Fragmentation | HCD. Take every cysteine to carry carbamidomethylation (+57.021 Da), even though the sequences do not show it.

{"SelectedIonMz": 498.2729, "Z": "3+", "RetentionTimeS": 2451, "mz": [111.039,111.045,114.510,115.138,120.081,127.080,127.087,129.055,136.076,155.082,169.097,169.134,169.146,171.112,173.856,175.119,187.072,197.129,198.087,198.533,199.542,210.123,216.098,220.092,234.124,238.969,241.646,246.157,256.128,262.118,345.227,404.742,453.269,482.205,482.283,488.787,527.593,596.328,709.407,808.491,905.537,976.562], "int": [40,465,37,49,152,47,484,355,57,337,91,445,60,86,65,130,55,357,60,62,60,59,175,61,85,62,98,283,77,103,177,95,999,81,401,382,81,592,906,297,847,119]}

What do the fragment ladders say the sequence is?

The precursor, m/z 498.2729 with charge state 3+, has neutral mass 1491.797 Da.

y ladder, read from the C-terminal end, beginning with water plus a proton (19.018):
y1 175.119: +156.101 = R
y2 246.157: +71.038 = A
y3 345.227: +99.070 = V
y4 482.283: +137.056 = H
y5 596.328: +114.045 = N
y6 709.407: +113.079 = L/I
y7 808.491: +99.084 = V
y8 905.537: +97.046 = P
y9 976.562: +71.025 = A
MH+ minus the last y ion: 516.24 = a stretch that the mass alone does not identify

b series (read from the N-terminus; start 1.007, a proton):
b2 155.082: +154.075 = a gap that fits G + P (order open)
b3 256.128: +101.046 = T

Given the precursor mass, the b ion at 256.128 and the y ion at 976.562 break bonds that are 261.12 apart: a gap that fits F + N (order open)

Combined: <154.075>T<261.12>APVLNHVAR. These steps give only the mass of each gap. Leu and Ile weigh the same, so both are written L.

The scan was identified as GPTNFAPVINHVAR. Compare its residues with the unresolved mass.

154.075 = GP (calculated 154.074)
261.12 = NF (calculated 261.111)
The peptide's calculated mass is 1491.795 Da.

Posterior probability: 0.99
Labelled peaks:
y8++: 453.269
y6: 709.407
y8: 905.537
y5: 596.328
a2: 127.087
internal PV-CO: 169.134
y4: 482.283
y9++: 488.787
internal PV: 197.129
b2: 155.082
y7: 808.491
y2: 246.157
y3: 345.227
internal TN: 216.098
Imm-F: 120.081
y1: 175.119
y9: 976.562
internal NF: 262.118
y4++: 241.646
y7++: 404.742
internal AP: 169.097
internal VA: 171.112
internal NF-CO: 234.124
b3: 256.128
internal TN-H2O: 198.087